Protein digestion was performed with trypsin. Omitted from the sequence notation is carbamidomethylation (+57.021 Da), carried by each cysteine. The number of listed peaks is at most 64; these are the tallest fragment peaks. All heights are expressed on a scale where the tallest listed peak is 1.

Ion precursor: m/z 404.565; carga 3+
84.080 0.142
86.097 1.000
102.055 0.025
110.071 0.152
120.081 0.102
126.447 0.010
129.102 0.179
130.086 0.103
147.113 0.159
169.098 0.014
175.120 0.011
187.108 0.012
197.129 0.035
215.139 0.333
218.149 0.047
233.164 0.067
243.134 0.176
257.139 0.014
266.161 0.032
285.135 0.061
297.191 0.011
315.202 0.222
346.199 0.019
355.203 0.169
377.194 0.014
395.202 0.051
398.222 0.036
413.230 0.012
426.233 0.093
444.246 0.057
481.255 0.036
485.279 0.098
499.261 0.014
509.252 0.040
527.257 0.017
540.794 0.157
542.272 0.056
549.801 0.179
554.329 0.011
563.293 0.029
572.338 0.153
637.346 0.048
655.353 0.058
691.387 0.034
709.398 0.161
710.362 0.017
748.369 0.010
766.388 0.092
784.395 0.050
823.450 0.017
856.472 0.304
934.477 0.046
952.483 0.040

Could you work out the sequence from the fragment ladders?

The precursor, m/z 404.565 with charge state 3+, has neutral mass 1210.673 Da.

y ladder from the C-terminus, baseline water + proton = 19.018:
y1 147.113: +128.095 = K
y2 218.149: +71.036 = A
y3 315.202: +97.053 = P
y4 444.246: +129.044 = E
y5 572.338: +128.092 = K
y6 709.398: +137.060 = H
y7 856.472: +147.074 = F
Gap from the last y ion to MH+: 355.21 = residues not identified by this step

That gives {355.21}FHKEPAK; these steps do not settle the rest.

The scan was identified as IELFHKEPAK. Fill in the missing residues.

355.21 Da is IEL, whose residues add up to 355.211.
The whole peptide comes to 1210.671 Da, against 1210.673 measured.

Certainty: confident, 99%
Peak annotations: 147.113 y1 | 218.149 y2 | 315.202 y3 | 444.246 y4 | 572.338 y5 | 709.398 y6 | 355.203 y6++ | 856.472 y7 | 485.279 y8++ | 549.801 y9++ | 243.134 b2 | 129.102 y1-H2O | 130.086 y1-NH3 | 297.191 y3-H2O | 426.233 y4-H2O | 554.329 y5-H2O | 691.387 y6-H2O | 346.199 y6-H2O++ | 540.794 y9-H2O++ | 215.139 a2 | 169.098 internal PA | 257.139 internal FH-CO | 266.161 internal HK | 285.135 internal FH | 377.194 internal HKE-H2O | 395.202 internal HKE | 413.230 internal FHK | 527.257 internal ELFH | 542.272 internal FHKE | 84.080 imm(K-NH3) | 86.097 imm(L/I) | 102.055 imm(E) | 110.071 imm(H) | 120.081 imm(F)